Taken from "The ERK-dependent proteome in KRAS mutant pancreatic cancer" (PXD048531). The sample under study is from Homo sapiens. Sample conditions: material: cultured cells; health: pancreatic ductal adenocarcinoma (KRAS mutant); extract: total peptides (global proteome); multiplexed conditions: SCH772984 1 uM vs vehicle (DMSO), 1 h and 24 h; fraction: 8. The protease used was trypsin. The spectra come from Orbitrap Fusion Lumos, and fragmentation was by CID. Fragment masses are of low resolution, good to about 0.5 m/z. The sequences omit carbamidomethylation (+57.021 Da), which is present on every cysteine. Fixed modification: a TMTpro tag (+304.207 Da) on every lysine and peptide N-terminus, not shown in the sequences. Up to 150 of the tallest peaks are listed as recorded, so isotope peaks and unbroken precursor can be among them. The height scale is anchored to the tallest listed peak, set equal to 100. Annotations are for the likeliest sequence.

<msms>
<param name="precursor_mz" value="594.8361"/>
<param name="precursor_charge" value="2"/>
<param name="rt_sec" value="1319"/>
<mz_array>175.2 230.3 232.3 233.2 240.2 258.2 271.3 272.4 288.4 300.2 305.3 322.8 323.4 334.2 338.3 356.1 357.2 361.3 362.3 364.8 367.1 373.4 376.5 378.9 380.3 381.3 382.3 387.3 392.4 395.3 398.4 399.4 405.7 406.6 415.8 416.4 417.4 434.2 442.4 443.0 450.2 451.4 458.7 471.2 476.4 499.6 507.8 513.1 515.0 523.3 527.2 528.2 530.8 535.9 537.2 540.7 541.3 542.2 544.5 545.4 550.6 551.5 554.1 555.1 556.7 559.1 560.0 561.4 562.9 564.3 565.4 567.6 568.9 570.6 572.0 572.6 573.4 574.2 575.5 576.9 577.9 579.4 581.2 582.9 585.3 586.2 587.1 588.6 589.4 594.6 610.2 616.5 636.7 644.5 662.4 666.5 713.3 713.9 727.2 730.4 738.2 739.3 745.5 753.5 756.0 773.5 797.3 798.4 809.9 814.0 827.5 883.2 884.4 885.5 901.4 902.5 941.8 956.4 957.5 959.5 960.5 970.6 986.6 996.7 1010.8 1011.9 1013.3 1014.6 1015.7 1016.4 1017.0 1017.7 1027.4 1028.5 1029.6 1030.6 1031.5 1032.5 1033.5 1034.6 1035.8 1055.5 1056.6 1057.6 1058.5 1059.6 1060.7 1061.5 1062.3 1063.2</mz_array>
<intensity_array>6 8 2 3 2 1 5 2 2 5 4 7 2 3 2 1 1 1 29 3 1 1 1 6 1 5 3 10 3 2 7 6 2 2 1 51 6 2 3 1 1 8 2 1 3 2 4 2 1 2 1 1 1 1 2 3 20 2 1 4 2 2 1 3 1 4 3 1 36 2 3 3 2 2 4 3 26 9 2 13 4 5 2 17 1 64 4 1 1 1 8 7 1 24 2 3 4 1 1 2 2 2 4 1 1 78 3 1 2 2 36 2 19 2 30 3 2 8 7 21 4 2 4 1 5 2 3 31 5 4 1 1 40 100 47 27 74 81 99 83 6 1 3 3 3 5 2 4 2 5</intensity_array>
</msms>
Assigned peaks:
- 175.2: y1+ +R
- 416.4: y3+ +QL
- 827.5: y7+
- 362.3: b1+ +G
- 573.4: b3+ +PN
- 644.5: b4+ +A
- 773.5: b5+ +E
- 901.4: b6+ +Q
- 1014.6: b7+ +L
- 271.3: y2-NH3+
- 398.4: y3-H2O+
- 334.2: a1+
- 745.5: a5+
- 586.2: parent-H2O++
- 417.4: y3+ 13C
- 574.2: b3+ 13C
- 902.5: b6+ 13C
- 1015.7: b7+ 13C
Interpretation: GPNAEQLR 99%
Modifications: only the fixed ones
Formula: C44[13C]7H86N14[15N]2O16
Theoretical neutral mass: 1187.6583 Da
Matched intensity: 30%
From protein: Serine/threonine-protein phosphatase 6 regulatory subunit 1 (PPP6R1, Q9UPN7)
Location: 481-488
Organism: Homo sapiens
Observed mass: 1187.658 Da
Residues whose order the peaks leave open: P2-N3